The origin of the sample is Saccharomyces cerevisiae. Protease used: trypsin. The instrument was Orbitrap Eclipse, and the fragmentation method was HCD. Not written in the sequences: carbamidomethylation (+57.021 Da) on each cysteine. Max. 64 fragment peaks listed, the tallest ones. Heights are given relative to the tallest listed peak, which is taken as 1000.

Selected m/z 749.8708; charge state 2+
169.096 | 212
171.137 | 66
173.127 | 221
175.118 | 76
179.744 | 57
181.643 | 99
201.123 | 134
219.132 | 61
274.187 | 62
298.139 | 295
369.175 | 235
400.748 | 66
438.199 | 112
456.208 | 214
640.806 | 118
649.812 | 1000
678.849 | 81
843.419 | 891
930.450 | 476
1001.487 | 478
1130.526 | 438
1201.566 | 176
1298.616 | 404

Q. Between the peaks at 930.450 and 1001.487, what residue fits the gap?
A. It works out to 71.037, which fits alanine (A) (residue mass 71.037).

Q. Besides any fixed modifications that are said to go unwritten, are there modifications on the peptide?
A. None.

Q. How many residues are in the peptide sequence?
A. Peptide length = 14 residues.

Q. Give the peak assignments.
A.
* 175.118 = y1
* 274.187 = y2
* 843.419 = y7
* 930.450 = y8
* 1001.487 = y9
* 1130.526 = y10
* 1201.566 = y11
* 1298.616 = y12
* 649.812 = y12 2+
* 201.123 = b2
* 640.806 = y12-H2O 2+
* 173.127 = a2
* 169.096 = int(PA)
* 298.139 = int(PAE)
* 369.175 = int(PAEA)
* 456.208 = int(PAEAS)

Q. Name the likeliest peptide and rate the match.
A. TVPAEASPVEDEVR
Match probability: 99%
Next best: none found

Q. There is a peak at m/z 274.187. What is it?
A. For m/z 274.187, the assignment is y2: the last 2 residues (VR), charge 1+.

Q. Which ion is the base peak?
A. The identity of the m/z 649.812 peak is y12 2+: the last 12 residues (PAEASPVEDEVR), charge 2+.